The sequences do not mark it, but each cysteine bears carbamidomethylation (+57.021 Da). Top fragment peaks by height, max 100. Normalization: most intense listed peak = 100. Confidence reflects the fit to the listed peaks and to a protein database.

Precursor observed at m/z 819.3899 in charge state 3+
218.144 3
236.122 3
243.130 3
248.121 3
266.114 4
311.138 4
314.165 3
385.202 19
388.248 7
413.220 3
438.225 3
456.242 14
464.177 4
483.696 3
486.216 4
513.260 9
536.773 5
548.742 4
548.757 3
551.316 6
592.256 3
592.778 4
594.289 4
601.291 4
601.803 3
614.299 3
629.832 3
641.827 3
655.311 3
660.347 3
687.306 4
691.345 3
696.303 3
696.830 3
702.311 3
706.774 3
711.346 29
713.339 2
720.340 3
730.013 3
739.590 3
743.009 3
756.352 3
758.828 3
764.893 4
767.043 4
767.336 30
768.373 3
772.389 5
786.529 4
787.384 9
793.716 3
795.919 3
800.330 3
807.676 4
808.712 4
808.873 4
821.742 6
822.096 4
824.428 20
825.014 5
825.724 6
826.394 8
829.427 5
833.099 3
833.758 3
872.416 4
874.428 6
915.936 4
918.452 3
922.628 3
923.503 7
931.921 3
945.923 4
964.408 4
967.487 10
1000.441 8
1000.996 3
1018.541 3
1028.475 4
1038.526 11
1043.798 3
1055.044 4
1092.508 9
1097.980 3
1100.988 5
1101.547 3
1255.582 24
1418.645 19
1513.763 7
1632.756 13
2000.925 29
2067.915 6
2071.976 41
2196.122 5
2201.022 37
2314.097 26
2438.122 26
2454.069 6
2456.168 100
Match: no confident match
Measured neutral mass: 2455.148 Da

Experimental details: Digestion: trypsin.